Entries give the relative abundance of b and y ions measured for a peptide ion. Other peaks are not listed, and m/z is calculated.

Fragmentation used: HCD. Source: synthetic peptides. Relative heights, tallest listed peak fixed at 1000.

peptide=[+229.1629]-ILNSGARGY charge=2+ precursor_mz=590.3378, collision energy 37
MZ=182.081|INT=220 "y1",
MZ=239.103|INT=240 "y2",
MZ=343.254|INT=730 "b1",
MZ=395.204|INT=70 "y3",
MZ=456.338|INT=460 "b2",
MZ=466.241|INT=70 "y4",
MZ=471.290|INT=310 "b7^2",
MZ=499.801|INT=100 "b8^2",
MZ=523.262|INT=130 "y5",
MZ=570.381|INT=480 "b3",
MZ=610.294|INT=210 "y6",
MZ=657.413|INT=220 "b4",
MZ=714.435|INT=720 "b5",
MZ=724.337|INT=400 "y7",
MZ=785.472|INT=470 "b6",
MZ=837.421|INT=1000 "y8"

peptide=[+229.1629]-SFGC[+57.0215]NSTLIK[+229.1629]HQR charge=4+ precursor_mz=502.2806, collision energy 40
MZ=175.119|INT=1000 "y1",
MZ=220.622|INT=50 "y3^2",
MZ=303.178|INT=130 "y2",
MZ=304.198|INT=20 "y5^3",
MZ=317.202|INT=450 "b1",
MZ=375.575|INT=20 "y7^3",
MZ=399.251|INT=320 "y4^2",
MZ=440.236|INT=180 "y3",
MZ=455.793|INT=470 "y5^2",
MZ=464.271|INT=610 "b2",
MZ=512.335|INT=500 "y6^2",
MZ=521.292|INT=890 "b3",
MZ=562.859|INT=350 "y7^2",
MZ=606.375|INT=260 "y8^2",
MZ=663.396|INT=130 "y9^2",
MZ=681.323|INT=320 "b4",
MZ=795.366|INT=150 "b5",
MZ=797.494|INT=50 "y4",
MZ=882.398|INT=30 "b6",
MZ=910.578|INT=60 "y5"

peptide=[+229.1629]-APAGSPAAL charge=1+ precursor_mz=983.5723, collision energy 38
MZ=203.139|INT=60 "y2",
MZ=301.207|INT=1000 "b1",
MZ=371.229|INT=310 "y4",
MZ=398.260|INT=150 "b2",
MZ=458.261|INT=30 "y5",
MZ=469.297|INT=230 "b3",
MZ=526.319|INT=360 "b4",
MZ=613.351|INT=370 "b5",
MZ=683.372|INT=130 "y8",
MZ=781.441|INT=100 "b7",
MZ=852.478|INT=60 "b8"

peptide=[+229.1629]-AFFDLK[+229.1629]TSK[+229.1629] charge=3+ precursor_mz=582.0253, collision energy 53
MZ=301.207|INT=330 "b1",
MZ=376.276|INT=250 "y1",
MZ=448.276|INT=460 "b2",
MZ=461.310|INT=20 "y4^2",
MZ=463.308|INT=310 "y2",
MZ=517.852|INT=30 "y5^2",
MZ=564.355|INT=350 "y3",
MZ=575.366|INT=10 "y6^2",
MZ=590.860|INT=10 "b6^2",
MZ=595.344|INT=170 "b3",
MZ=648.900|INT=10 "y7^2",
MZ=710.371|INT=1000 "b4",
MZ=823.455|INT=80 "b5"

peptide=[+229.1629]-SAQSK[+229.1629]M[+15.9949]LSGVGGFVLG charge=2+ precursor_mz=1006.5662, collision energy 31
MZ=189.123|INT=30 "y2",
MZ=288.192|INT=20 "y3",
MZ=317.202|INT=60 "b1",
MZ=388.239|INT=50 "b2",
MZ=516.298|INT=70 "b3",
MZ=549.303|INT=10 "y6",
MZ=603.330|INT=30 "b4",
MZ=654.373|INT=90 "b8^2",
MZ=682.884|INT=160 "b9^2",
MZ=705.393|INT=20 "y8",
MZ=732.418|INT=340 "b10^2",
MZ=760.929|INT=150 "b11^2",
MZ=789.440|INT=340 "b12^2",
MZ=792.425|INT=20 "y9",
MZ=848.469|INT=20 "y15^2",
MZ=862.974|INT=1000 "b13^2",
MZ=905.509|INT=20 "y10",
MZ=912.508|INT=980 "b14^2",
MZ=960.588|INT=90 "b5",
MZ=969.050|INT=430 "b15^2",
MZ=1107.623|INT=20 "b6",
MZ=1220.707|INT=40 "b7",
MZ=1307.739|INT=40 "b8",
MZ=1364.761|INT=20 "b9",
MZ=1463.829|INT=20 "b10"

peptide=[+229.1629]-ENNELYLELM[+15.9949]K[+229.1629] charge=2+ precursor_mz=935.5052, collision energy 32
MZ=359.213|INT=490 "b1",
MZ=376.276|INT=690 "y1",
MZ=473.256|INT=260 "b2",
MZ=523.311|INT=160 "y2",
MZ=587.299|INT=310 "b3",
MZ=636.395|INT=230 "y3",
MZ=716.341|INT=1000 "b4",
MZ=765.438|INT=180 "y4",
MZ=829.425|INT=950 "b5",
MZ=878.522|INT=210 "y5",
MZ=992.489|INT=930 "b6",
MZ=1041.585|INT=180 "y6",
MZ=1105.573|INT=590 "b7",
MZ=1154.669|INT=120 "y7",
MZ=1234.615|INT=880 "b8",
MZ=1283.712|INT=50 "y8",
MZ=1347.699|INT=430 "b9",
MZ=1397.755|INT=30 "y9",
MZ=1494.735|INT=70 "b10",
MZ=1511.798|INT=60 "y10"

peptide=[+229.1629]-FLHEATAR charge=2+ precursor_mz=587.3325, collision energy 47
MZ=175.119|INT=640 "y1",
MZ=246.156|INT=110 "y2",
MZ=347.204|INT=70 "y3",
MZ=377.239|INT=850 "b1",
MZ=378.716|INT=250 "b4^2",
MZ=414.234|INT=130 "b5^2",
MZ=418.241|INT=370 "y4",
MZ=490.323|INT=1000 "b2",
MZ=547.283|INT=170 "y5",
MZ=627.382|INT=270 "b3",
MZ=684.342|INT=180 "y6",
MZ=756.424|INT=170 "b4",
MZ=797.426|INT=80 "y7",
MZ=827.461|INT=70 "b5"

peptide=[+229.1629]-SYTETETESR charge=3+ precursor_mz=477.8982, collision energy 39
MZ=175.119|INT=190 "y1",
MZ=262.151|INT=280 "y2",
MZ=391.194|INT=100 "y3",
MZ=480.266|INT=1000 "b2",
MZ=492.241|INT=360 "y4",
MZ=581.313|INT=200 "b3",
MZ=621.284|INT=260 "y5",
MZ=710.356|INT=60 "b4",
MZ=722.332|INT=510 "y6",
MZ=851.374|INT=70 "y7"

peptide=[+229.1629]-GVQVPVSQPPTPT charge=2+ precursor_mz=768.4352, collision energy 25
MZ=217.118|INT=350 "y2",
MZ=318.166|INT=10 "y3",
MZ=386.260|INT=20 "b2",
MZ=415.219|INT=20 "y4",
MZ=512.271|INT=1000 "y5",
MZ=514.319|INT=50 "b3",
MZ=613.387|INT=370 "b4",
MZ=640.330|INT=10 "y6",
MZ=727.362|INT=10 "y7",
MZ=809.508|INT=120 "b6",
MZ=896.540|INT=130 "b7",
MZ=923.483|INT=30 "y9",
MZ=1024.599|INT=850 "b8",
MZ=1121.652|INT=10 "b9",
MZ=1319.752|INT=160 "b11"

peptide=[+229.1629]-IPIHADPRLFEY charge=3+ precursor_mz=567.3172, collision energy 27
MZ=182.081|INT=120 "y1",
MZ=343.254|INT=130 "b1",
MZ=345.729|INT=500 "b4^2",
MZ=381.247|INT=140 "b5^2",
MZ=438.761|INT=1000 "b6^2",
MZ=440.307|INT=30 "b2",
MZ=553.391|INT=840 "b3",
MZ=574.280|INT=260 "y9^2",
MZ=621.880|INT=20 "b9^2",
MZ=679.349|INT=30 "y11^2",
MZ=690.450|INT=10 "b4",
MZ=695.414|INT=50 "b10^2",
MZ=759.935|INT=190 "b11^2",
MZ=824.430|INT=980 "y6",
MZ=876.514|INT=90 "b6",
MZ=939.457|INT=90 "y7",
MZ=1010.494|INT=200 "y8",
MZ=1147.553|INT=30 "y9"

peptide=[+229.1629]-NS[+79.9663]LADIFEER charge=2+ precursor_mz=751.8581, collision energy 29
MZ=175.119|INT=510 "y1",
MZ=304.162|INT=890 "y2",
MZ=344.213|INT=260 "b1",
MZ=511.211|INT=290 "b2",
MZ=580.273|INT=190 "y4",
MZ=693.357|INT=1000 "y5",
MZ=808.384|INT=180 "y6",
MZ=810.360|INT=580 "b5",
MZ=879.421|INT=290 "y7",
MZ=923.444|INT=180 "b6",
MZ=992.505|INT=690 "y8",
MZ=1070.512|INT=140 "b7",
MZ=1199.555|INT=230 "b8"

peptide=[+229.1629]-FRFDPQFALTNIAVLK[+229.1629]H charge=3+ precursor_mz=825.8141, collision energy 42
MZ=156.077|INT=360 "y1",
MZ=257.171|INT=20 "y2^2",
MZ=267.173|INT=50 "b2^2",
MZ=313.713|INT=30 "y3^2",
MZ=340.708|INT=10 "b3^2",
MZ=398.221|INT=1000 "b4^2",
MZ=446.748|INT=30 "b5^2",
MZ=510.777|INT=270 "b6^2",
MZ=512.329|INT=30 "y7^2",
MZ=513.335|INT=280 "y2",
MZ=533.340|INT=50 "b2",
MZ=584.311|INT=330 "b7^2",
MZ=619.830|INT=460 "b8^2",
MZ=626.419|INT=210 "y3",
MZ=676.372|INT=190 "b9^2",
MZ=680.408|INT=30 "b3",
MZ=725.487|INT=110 "y4",
MZ=726.896|INT=60 "b10^2",
MZ=783.917|INT=120 "b11^2",
MZ=795.435|INT=530 "b4",
MZ=796.524|INT=130 "y5",
MZ=840.459|INT=30 "b12^2",
MZ=909.608|INT=40 "y6",
MZ=1020.546|INT=60 "b6",
MZ=1023.651|INT=30 "y7",
MZ=1124.699|INT=30 "y8",
MZ=1167.615|INT=30 "b7",
MZ=1238.652|INT=60 "b8",
MZ=1566.827|INT=20 "b11"

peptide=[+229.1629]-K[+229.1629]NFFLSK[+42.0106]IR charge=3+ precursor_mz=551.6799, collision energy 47
MZ=175.119|INT=1000 "y1",
MZ=288.203|INT=140 "y2",
MZ=294.218|INT=160 "b1^2",
MZ=351.239|INT=350 "b2^2",
MZ=424.773|INT=520 "b3^2",
MZ=458.309|INT=130 "y3",
MZ=498.308|INT=420 "b4^2",
MZ=545.341|INT=330 "y4",
MZ=554.850|INT=210 "b5^2",
MZ=598.366|INT=160 "b6^2",
MZ=658.425|INT=260 "y5",
MZ=701.471|INT=90 "b2",
MZ=805.493|INT=130 "y6",
MZ=848.539|INT=50 "b3",
MZ=952.561|INT=120 "y7",
MZ=995.608|INT=70 "b4",
MZ=1066.604|INT=100 "y8"